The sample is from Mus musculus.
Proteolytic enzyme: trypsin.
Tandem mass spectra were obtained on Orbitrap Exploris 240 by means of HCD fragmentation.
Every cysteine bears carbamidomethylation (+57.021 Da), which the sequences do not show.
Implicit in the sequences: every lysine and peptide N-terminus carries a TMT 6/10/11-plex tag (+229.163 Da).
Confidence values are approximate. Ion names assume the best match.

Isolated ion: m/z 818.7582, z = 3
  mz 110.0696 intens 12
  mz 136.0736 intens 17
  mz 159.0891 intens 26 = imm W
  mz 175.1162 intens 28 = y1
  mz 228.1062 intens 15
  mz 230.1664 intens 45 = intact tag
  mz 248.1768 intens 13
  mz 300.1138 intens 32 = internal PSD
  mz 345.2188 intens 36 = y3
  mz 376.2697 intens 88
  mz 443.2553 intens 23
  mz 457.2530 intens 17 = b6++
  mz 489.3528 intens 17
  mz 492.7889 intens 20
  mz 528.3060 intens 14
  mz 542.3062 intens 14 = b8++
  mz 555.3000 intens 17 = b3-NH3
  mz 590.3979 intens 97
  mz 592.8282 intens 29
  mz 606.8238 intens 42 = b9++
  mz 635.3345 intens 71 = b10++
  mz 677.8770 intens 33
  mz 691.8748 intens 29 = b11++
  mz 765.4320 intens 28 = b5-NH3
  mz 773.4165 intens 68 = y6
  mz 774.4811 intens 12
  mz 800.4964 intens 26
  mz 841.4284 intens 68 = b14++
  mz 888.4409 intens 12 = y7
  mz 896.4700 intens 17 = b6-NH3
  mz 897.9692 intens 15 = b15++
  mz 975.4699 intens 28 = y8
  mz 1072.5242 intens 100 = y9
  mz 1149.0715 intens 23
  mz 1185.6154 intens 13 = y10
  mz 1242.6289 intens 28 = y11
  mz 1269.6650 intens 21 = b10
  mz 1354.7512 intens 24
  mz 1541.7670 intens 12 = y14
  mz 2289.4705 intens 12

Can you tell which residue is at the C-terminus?
The residue is arginine (R).

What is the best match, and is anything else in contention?
EGRPLMVAEGLPSDLWEGLR (prob. 99%)

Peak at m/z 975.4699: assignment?
Peak m/z 975.4699 -> y8: the last 8 residues (SDLWEGLR), charge 1+.

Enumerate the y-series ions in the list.
y1, y3, y6, y7, y8, y9, y10, y11 and y14.

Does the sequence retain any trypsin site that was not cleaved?
It has none.

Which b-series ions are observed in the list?
b6, b8, b9, b10, b11, b14 and b15.